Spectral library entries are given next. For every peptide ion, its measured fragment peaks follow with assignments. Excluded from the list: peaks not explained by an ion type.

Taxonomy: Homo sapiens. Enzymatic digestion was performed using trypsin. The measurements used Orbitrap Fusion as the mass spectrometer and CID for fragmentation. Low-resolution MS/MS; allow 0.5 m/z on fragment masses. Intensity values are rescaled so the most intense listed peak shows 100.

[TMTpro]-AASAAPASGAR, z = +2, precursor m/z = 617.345
348.33 [25%] "a1"
376.28 [70%] "b1"
390.29 [24%] "y4"
447.37 [39%] "b2"
541.30 [25%] "y6-17"
558.44 [39%] "y6"
559.40 [15%] "y6 iso1"
587.34 [21%] "b4-18"
605.48 [79%] "b4"
606.67 [20%] "b4 iso1"
608.22 [100%] "precursor-18^2+"
629.37 [14%] "y7"
676.47 [92%] "b5"
677.40 [15%] "b5 iso1"
700.35 [29%] "y8"
787.51 [45%] "y9"
788.44 [18%] "y9 iso1"
844.60 [15%] "b7"
858.52 [86%] "y10"
859.53 [40%] "y10 iso1"
1059.69 [18%] "b10"
Probability correct: 99%

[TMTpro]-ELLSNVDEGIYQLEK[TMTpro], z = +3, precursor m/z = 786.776
451.33 [28%] "y1"
452.34 [4%] "y1 iso1"
492.99 [8%] "y5^2+"
562.40 [6%] "y2-18"
580.38 [50%] "y2"
581.36 [13%] "y2 iso1"
603.05 [3%] "b8^2+"
622.49 [2%] "b9-18^2+"
631.53 [26%] "b9^2+"
660.44 [4%] "b3"
661.35 [2%] "b3 iso1"
687.84 [29%] "b10^2+"
693.50 [23%] "y3"
694.42 [6%] "y3 iso1"
769.62 [28%] "b11^2+"
804.47 [2%] "y4-17"
821.53 [9%] "y4"
822.50 [4%] "y4 iso1"
861.42 [2%] "b5"
890.24 [100%] "b13^2+"
954.75 [14%] "b14^2+"
960.51 [7%] "b6"
961.54 [4%] "b6 iso1"
984.60 [13%] "y5"
985.60 [6%] "y5 iso1"
1075.60 [3%] "b7"
1204.72 [4%] "b8"
1205.62 [3%] "b8 iso1"
1261.68 [6%] "b9"
1262.66 [4%] "b9 iso1"
1374.79 [14%] "b10"
1375.80 [9%] "b10 iso1"
1537.83 [4%] "b11"
1538.88 [3%] "b11 iso1"
Probability correct: 99%

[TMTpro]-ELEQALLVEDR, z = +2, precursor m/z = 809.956
547.31 [19%] "b2"
648.44 [17%] "a3"
676.41 [25%] "b3"
744.35 [20%] "y6"
776.52 [19%] "a4"
787.46 [100%] "b4-17"
788.30 [37%] "b4-17 iso1"
801.37 [49%] "precursor-18^2+"
875.62 [18%] "b5"
988.68 [26%] "b6"
1101.73 [25%] "b7"
1185.71 [28%] "y10"
1186.62 [15%] "y10 iso1"
1444.79 [20%] "b10"
Probability correct: 95%

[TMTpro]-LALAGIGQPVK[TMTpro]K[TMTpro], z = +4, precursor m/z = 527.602
422.46 [46%] "b6^2+ or y6^3+"
451.03 [26%] "b7^2+"
515.08 [7%] "b8^2+"
540.63 [100%] "y10^3+ or y4^2+"
563.51 [2%] "b9^2+"
624.61 [12%] "y6-17^2+"
632.93 [12%] "y6^2+"
673.51 [3%] "b4"
730.57 [16%] "b5"
731.52 [6%] "b5 iso1"
843.66 [4%] "b6"
844.67 [2%] "b6 iso1"
900.62 [2%] "b7"
1028.71 [3%] "b8"
1029.69 [2%] "b8 iso1"
Probability correct: 99%